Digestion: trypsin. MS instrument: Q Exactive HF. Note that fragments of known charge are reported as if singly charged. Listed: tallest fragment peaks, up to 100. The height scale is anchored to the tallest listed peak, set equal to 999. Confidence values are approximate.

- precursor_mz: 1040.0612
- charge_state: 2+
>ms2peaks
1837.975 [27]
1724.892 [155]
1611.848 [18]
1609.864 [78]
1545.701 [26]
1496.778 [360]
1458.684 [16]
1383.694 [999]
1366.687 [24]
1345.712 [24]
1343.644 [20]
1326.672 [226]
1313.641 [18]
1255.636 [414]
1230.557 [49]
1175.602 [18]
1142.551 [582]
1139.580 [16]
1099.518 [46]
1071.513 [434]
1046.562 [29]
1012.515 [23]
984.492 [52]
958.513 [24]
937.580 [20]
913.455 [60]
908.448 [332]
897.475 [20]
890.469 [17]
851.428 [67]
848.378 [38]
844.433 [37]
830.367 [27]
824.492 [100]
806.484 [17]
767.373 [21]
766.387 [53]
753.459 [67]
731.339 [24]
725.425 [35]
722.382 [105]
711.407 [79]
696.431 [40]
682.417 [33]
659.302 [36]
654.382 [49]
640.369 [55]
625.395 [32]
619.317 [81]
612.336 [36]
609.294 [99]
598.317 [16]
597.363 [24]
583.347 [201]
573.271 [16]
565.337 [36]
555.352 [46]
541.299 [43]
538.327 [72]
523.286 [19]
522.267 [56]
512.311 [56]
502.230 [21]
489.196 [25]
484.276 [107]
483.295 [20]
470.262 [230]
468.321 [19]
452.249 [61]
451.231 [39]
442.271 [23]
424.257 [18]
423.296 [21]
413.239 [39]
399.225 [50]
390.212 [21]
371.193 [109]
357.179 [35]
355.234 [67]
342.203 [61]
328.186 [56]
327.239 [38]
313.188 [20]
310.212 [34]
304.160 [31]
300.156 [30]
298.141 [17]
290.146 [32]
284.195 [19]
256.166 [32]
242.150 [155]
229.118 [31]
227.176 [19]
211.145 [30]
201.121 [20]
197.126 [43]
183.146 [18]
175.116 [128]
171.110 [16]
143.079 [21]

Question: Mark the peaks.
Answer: 304.160 y2 +ER, 451.231 y3 +F, 522.267 y4 +A, 609.294 y5 +S, 722.382 y6 +L, 851.428 y7 +E, 908.448 y8 +G, 1071.513 y9 +Y, 1142.551 y10 +A, 1255.636 y11 +L, 1326.672 y12 +A, 1383.694 y13 +G, 1496.778 y14 +L, 1609.864 y15 +L, 1724.892 y16 +D, 1837.975 y17 +I, 242.150 b3 +AAV, 355.234 b4 +I, 470.262 b5 +D, 583.347 b6 +L, 696.431 b7 +L, 753.459 b8 +G, 824.492 b9 +A, 937.580 b10 +L, 619.317 y11-H2O++, 452.249 b5-H2O, 565.337 b6-H2O, 806.484 b9-H2O, 327.239 a4, 555.352 a6, 227.176 internal LL, 229.118 internal ID, 256.166 internal ALA, 284.195 internal AVI, 300.156 internal GEL, 313.188 internal GALA, 328.186 internal VID, 342.203 internal IDL, 399.225 internal AVID

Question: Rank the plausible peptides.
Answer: AAVIDLLGALAYGELSAFER 99%

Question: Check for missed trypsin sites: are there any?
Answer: No, none.

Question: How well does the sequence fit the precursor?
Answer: Calc. m/z 1040.0597, error +1.5 ppm.